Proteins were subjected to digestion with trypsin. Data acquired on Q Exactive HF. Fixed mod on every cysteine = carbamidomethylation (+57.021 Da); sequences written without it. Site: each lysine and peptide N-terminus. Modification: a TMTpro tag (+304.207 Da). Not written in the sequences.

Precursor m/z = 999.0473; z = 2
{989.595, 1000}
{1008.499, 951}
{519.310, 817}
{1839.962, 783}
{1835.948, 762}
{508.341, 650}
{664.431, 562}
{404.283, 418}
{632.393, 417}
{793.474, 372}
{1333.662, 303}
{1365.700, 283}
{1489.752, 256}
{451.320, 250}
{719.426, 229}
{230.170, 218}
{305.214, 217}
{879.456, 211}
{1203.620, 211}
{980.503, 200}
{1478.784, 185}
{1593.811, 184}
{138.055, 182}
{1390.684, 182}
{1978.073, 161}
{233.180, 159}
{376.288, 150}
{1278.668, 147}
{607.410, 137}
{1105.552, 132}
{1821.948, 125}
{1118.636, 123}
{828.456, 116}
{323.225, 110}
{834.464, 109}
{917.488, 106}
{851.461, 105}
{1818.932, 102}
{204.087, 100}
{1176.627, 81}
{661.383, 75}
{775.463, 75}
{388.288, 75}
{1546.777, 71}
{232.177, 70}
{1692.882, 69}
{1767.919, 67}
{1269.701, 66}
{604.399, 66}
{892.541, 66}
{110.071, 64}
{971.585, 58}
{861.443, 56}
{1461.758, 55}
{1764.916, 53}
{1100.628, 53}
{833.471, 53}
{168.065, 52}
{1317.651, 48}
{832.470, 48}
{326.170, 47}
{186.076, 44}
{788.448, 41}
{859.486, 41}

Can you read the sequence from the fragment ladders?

The 2+ precursor ion, m/z 999.0473, has neutral mass 1996.080 Da.

Take water plus a proton (19.018) as the start and read the y series from the C-terminus:
y1 451.320: +432.302 = K(+304.21)
y2 508.341: +57.021 = G
y3 607.410: +99.069 = V
y4 664.431: +57.021 = G
y5 793.474: +129.043 = E
y6 892.541: +99.067 = V
y7 989.595: +97.054 = P
y8 1118.636: +129.041 = E
y9 1278.668: +160.032 = C(+57.02)
y10 1365.700: +87.032 = S
y11 1478.784: +113.084 = L/I
y12 1593.811: +115.027 = D
MH+ - last y ion: 403.28 = V with the terminal +304.21

b series, read from the N-terminus, starting from a proton (1.007):
b1 404.283: +403.276 = V with the terminal +304.21
b2 519.310: +115.027 = D
b3 632.393: +113.083 = L/I
b4 719.426: +87.033 = S
b5 879.456: +160.030 = C(+57.02)
b6 1008.499: +129.043 = E
b7 1105.552: +97.053 = P
b9 1333.662: +228.110 = tentatively D + L/I, or E + V, or M + P, order unknown
b10 1390.684: +57.022 = G
b11 1489.752: +99.068 = V
b12 1546.777: +57.025 = G
From the final b ion to the full peptide (MH+, water subtracted): 432.30 = K(+304.21)

The match is the peptide VDISCEPVEGVGK. Its calculated mass is 1996.080 Da. The steps do not tell L from I, so the letters chosen there are not shown by the ladders.

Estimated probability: 99%
Assigned peaks: 305.214: intact tag; 326.170: internal-EPV; 376.288: a1; 404.283: b1; 451.320: y1; 508.341: y2; 519.310: b2; 604.399: a3; 607.410: y3; 632.393: b3; 664.431: y4; 719.426: b4; 775.463: y5-H2O; 793.474: y5; 851.461: a5; 861.443: b5-H2O; 879.456: b5; 892.541: y6; 971.585: y7-H2O; 980.503: a6; 989.595: y7; 1008.499: b6; 1100.628: y8-H2O; 1105.552: b7; 1118.636: y8; 1278.668: y9; 1333.662: b9; 1365.700: y10; 1390.684: b10; 1461.758: y11-NH3; 1478.784: y11; 1489.752: b11; 1546.777: b12; 1593.811: y12